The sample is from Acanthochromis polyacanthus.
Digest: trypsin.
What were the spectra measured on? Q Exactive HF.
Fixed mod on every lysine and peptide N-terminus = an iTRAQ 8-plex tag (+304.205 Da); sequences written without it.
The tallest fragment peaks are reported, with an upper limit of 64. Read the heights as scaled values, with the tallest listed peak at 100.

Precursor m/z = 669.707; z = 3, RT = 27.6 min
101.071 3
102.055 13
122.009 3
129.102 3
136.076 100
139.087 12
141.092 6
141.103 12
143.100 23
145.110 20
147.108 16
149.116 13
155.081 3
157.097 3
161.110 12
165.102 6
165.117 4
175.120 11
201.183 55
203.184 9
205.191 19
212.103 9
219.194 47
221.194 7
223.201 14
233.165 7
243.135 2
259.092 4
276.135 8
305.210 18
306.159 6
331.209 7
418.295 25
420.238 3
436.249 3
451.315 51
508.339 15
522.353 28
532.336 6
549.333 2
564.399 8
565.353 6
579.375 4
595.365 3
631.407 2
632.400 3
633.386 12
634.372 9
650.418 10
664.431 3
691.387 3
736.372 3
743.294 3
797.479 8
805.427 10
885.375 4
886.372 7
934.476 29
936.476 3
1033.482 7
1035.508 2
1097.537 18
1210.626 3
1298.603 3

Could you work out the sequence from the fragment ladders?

The 3+ precursor ion, m/z 669.707, has neutral mass 2006.099 Da.

y ions, from the C-terminus, starting at water plus a proton (19.018):
y1 451.315: +432.297 = K(+304.21)
y2 522.353: +71.038 = A
y3 650.418: +128.065 = Q
y4 797.479: +147.061 = F
Spacing between the final y ion and MH+: 1209.63 = an open gap

Beginning at a proton (1.007), read the b ions from the N-terminus:
b1 418.295: +417.288 = L/I with the terminal +304.21
b3 634.372: +216.077 = a gap, perhaps C + L/I, or D + T, or E + S
b4 691.387: +57.015 = G
b5 805.427: +114.040 = N
b6 934.476: +129.049 = E
b7 1097.537: +163.061 = Y
b8 1210.626: +113.089 = L/I

From these steps alone: L[216.077]GNEYLFQAK. Each L may be isoleucine.

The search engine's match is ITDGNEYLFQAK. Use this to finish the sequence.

216.077 = TD (calculated 216.075)
The whole peptide comes to 2006.093 Da, against 2006.099 measured.

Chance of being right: 99%
Annotation: 451.315: y1+ | 522.353: y2+ | 650.418: y3+ | 797.479: y4+ | 418.295: b1+ | 634.372: b3+ | 691.387: b4+ | 805.427: b5+ | 934.476: b6+ | 1097.537: b7+ | 1210.626: b8+ | 632.400: y3-H2O+ | 633.386: y3-NH3+ | 736.372: y10-NH3++ | 276.135: int FQ | 101.071: imm(Q) | 102.055: imm(E) | 136.076: imm(Y) | 305.210: intact tag